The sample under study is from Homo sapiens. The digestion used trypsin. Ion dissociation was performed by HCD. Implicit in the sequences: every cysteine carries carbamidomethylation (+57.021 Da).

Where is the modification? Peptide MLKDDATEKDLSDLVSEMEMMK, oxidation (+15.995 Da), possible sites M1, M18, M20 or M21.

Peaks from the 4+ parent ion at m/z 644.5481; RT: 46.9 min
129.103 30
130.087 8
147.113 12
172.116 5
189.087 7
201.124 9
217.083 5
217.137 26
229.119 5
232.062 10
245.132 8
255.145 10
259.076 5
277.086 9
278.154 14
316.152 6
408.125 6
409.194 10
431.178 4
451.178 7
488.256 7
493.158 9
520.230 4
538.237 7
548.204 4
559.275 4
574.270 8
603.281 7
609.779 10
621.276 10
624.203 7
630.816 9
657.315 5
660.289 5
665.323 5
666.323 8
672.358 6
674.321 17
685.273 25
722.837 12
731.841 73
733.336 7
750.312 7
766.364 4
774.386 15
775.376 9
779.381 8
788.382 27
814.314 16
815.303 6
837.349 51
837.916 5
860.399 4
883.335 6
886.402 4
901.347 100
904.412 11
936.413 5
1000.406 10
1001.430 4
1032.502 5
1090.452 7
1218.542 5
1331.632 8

Modified at M18: MLKDDATEKDLSDLVSEM(ox)EMMK. On the basis of y3 at 409.194 and y4 at 538.237, the site that fits is M18, not M20. The modification must be on M18, not on M21, to fit y2 at 278.154, y3 at 409.194 and y4 at 538.237. M18 fits b13^2+ at 731.841, b14^2+ at 788.382 and y7 at 901.347; the alternative, M1, fails to.

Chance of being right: 99%
Peak labels:
ion	m/z
y1	147.113
y2	278.154
y3	409.194
y4	538.237
y5	685.273
y6	814.314
y7	901.347
y7^2+	451.178
b2	245.132
b4	488.256
b5	603.281
b6	674.321
b8	904.412
b9	1032.502
b10^2+	574.270
b11^2+	630.816
b13^2+	731.841
b14^2+	788.382
b15^2+	837.916
y1-H2O	129.103
y1-NH3	130.087
y4-H2O	520.230
y5-CH4SO	621.276
y6-CH4SO	750.312
y7-CH4SO	837.349
y7-H2O	883.335
y8-CH4SO	936.413
b8-H2O	886.402
b12-H2O^2+	665.323
b13-H2O^2+	722.837
b14-H2O^2+	779.381
a2	217.137
SE-CO internal	189.087
LS internal	201.124
SE internal	217.083
DL internal	229.119
EM(ox)-H2O internal	259.076
EM(ox) internal	277.086
DLS internal	316.152
M(ox)EM internal	408.125
DLSD internal	431.178
SEM(ox)E internal	493.158